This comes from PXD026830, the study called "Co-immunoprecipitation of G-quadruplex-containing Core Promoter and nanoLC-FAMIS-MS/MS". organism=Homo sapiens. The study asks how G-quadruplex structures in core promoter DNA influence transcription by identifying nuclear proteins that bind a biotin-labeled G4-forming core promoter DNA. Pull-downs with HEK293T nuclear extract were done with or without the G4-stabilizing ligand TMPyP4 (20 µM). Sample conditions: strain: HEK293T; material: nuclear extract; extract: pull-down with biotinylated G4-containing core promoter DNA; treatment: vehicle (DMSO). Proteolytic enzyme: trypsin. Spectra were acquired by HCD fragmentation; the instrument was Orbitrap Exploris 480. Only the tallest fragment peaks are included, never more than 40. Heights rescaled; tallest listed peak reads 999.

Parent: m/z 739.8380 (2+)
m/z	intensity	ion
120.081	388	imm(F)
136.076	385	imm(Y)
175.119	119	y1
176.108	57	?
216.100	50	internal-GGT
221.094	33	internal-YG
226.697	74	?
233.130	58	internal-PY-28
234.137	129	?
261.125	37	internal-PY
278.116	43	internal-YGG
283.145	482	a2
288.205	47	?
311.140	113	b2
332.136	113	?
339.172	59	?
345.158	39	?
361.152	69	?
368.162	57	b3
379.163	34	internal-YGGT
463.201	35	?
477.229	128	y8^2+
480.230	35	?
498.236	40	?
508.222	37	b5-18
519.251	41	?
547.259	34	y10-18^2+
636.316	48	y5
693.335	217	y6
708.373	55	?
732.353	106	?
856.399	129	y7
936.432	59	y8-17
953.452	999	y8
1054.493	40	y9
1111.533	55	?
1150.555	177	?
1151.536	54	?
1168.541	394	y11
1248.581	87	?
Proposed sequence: FYGGTPYGGQFER (0.99)
Theoretical neutral mass: 1477.6626 Da
Share of listed intensity explained: 75%
Protein: Nucleolar RNA helicase 2 (DDX21, Q9NR30)
Residues whose order the peaks leave open: F1-Y2, G9-E12